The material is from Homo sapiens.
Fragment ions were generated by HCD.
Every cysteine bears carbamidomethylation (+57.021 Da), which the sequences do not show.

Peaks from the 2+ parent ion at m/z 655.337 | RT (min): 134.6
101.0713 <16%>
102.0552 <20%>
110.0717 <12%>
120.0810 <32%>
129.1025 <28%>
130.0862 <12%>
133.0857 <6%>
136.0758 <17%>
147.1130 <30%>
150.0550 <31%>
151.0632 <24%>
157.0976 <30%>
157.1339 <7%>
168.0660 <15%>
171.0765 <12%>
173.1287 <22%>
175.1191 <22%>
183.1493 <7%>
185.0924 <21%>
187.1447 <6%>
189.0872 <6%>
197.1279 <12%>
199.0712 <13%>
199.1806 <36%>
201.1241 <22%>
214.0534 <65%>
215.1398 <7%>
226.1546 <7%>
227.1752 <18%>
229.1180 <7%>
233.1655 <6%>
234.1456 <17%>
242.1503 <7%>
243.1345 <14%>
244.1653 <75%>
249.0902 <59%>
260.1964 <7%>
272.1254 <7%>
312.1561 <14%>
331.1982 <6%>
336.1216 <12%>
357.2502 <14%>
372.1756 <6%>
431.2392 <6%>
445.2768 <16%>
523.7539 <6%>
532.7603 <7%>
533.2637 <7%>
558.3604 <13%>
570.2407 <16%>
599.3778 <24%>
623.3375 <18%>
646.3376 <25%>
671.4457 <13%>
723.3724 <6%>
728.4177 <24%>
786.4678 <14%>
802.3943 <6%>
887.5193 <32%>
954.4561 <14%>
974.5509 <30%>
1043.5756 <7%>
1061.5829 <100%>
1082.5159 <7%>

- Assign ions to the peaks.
  y1-H2O (129.10) | y1-NH3 (130.09) | y1 (147.11) | b2-CH4SO (185.09) | b2 (249.09) | y2 (260.20) | b3-CH4SO (272.13) | b3 (336.12) | y4 (445.28) | y5 (558.36) | parent-CH4SO++ (623.34) | parent-H2O++ (646.34) | y6 (671.45) | y7 (786.47) | y8 (887.52) | y9 (974.55) | y10-H2O (1043.58) | y10 (1061.58)

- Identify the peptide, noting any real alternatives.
  TM[Oxidation]SSTDLLNALK
Probability correct: 0.99

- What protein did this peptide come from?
  UDP-glucuronosyltransferase 2B10 (UGT2B10, P36537), residues 418 to 429; number of other genes with the same peptide: 4.

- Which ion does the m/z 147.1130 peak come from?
  You are looking at y1 at m/z 147.1130, which corresponds to the last residue (K), charge 1+.